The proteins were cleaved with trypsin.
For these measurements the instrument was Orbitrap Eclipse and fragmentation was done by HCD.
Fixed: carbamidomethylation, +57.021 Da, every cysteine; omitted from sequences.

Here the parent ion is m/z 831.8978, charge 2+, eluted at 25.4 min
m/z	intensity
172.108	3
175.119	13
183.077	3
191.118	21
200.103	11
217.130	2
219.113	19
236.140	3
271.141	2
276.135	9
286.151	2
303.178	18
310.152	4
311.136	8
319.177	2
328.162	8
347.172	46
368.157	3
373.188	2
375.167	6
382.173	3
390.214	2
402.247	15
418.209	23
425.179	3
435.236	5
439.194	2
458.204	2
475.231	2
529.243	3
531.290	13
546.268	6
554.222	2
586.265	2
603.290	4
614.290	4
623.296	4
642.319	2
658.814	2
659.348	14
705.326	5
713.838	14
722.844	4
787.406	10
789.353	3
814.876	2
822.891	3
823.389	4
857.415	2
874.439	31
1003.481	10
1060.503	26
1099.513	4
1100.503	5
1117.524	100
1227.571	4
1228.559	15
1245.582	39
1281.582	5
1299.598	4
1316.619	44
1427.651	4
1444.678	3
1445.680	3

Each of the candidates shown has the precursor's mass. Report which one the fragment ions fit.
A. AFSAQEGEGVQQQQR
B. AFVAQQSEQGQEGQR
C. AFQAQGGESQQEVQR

Best fit: C
Matched b and y fragment ions: 5 for A, 5 for B and 22 for C.

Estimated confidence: near certain, 99%
Ion assignments:
175.119 → y1 +R
303.178 → y2 +Q
402.247 → y3 +V
531.290 → y4 +E
659.348 → y5 +Q
787.406 → y6 +Q
874.439 → y7 +S
1003.481 → y8 +E
1060.503 → y9 +G
1117.524 → y10 +G
1245.582 → y11 +Q
623.296 → y11++
1316.619 → y12 +A
658.814 → y12++
1444.678 → y13 +Q
722.844 → y13++
219.113 → b2 +AF
347.172 → b3 +Q
418.209 → b4 +A
546.268 → b5 +Q
603.290 → b6 +G
789.353 → b8 +GE
286.151 → y2-NH3
642.319 → y5-NH3
857.415 → y7-NH3
1099.513 → y10-H2O
1100.503 → y10-NH3
1227.571 → y11-H2O
1228.559 → y11-NH3
614.290 → y11-H2O++
1299.598 → y12-NH3
1427.651 → y13-NH3
713.838 → y13-H2O++
529.243 → b5-NH3
586.265 → b6-NH3
191.118 → a2
319.177 → a3
390.214 → a4
822.891 → precursor-H2O++
823.389 → precursor-NH3++
172.108 → QA-CO internal
200.103 → QA internal
276.135 → FQ internal
328.162 → QAQ internal
475.231 → FQAQ internal
1445.680 → y13 M+1